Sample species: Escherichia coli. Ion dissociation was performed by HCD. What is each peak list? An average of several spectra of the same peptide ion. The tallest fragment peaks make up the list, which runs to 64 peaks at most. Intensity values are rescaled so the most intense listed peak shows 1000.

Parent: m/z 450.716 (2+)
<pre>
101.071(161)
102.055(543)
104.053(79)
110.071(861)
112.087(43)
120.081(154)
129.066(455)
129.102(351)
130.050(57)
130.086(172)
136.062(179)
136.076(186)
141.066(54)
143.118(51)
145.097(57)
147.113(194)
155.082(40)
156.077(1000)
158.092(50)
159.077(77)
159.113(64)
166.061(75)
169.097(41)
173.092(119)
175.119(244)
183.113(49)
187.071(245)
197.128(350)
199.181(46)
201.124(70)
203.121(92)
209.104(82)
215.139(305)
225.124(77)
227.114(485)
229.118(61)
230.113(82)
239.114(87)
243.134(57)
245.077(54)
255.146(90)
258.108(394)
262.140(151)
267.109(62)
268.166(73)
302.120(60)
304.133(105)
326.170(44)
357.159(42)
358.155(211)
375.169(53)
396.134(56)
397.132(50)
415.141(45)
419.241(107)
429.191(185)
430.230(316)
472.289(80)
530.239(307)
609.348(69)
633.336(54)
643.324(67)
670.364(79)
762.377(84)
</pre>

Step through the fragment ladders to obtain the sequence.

Precursor m/z = 450.716, charge = 2+, neutral mass = 899.417 Da.

y series, C-terminal end first, starting from the mass of water plus a proton (19.018):
y1 156.077: +137.059 = H
y2 227.114: +71.037 = A
y3 358.155: +131.041 = M
y4 429.191: +71.036 = A
y5 530.239: +101.048 = T
y6 643.324: +113.085 = L/I
MH+ - last y ion: 257.10 = maybe A + W, or E + Q; order not shown

Series: b; read from: N-terminus; start: a proton (1.007):
b 129.066: +128.059 = maybe Q, or A + G; order not shown
b 258.108: +129.042 = E

Result: [gap 128.059]ELTAMAH, incomplete where a mass is shown. I and L are not distinguished.

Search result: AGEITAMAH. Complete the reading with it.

128.059 = AG (calculated 128.059)
The whole peptide comes to 899.417 Da, against 899.417 measured.

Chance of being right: 99%
Ion assignments: 156.077: y1; 110.071: imm. H; 102.055: imm. E; 227.114: y2; 129.066: b2; 258.108: b3; 197.128: IT-H2O internal; 530.239: y5; 215.139: IT internal; 187.071: GE internal; 358.155: y3; 429.191: y4; 101.071: a2; 173.092: TA internal; 304.133: TAM internal; 230.113: a3; 209.104: y2-H2O; 104.053: imm. M; 225.124: EI-H2O internal; 159.077: GE-CO internal; 643.324: y6; 243.134: EI internal; 145.097: TA-CO internal; 375.169: TAMA internal; 155.082: TA-H2O internal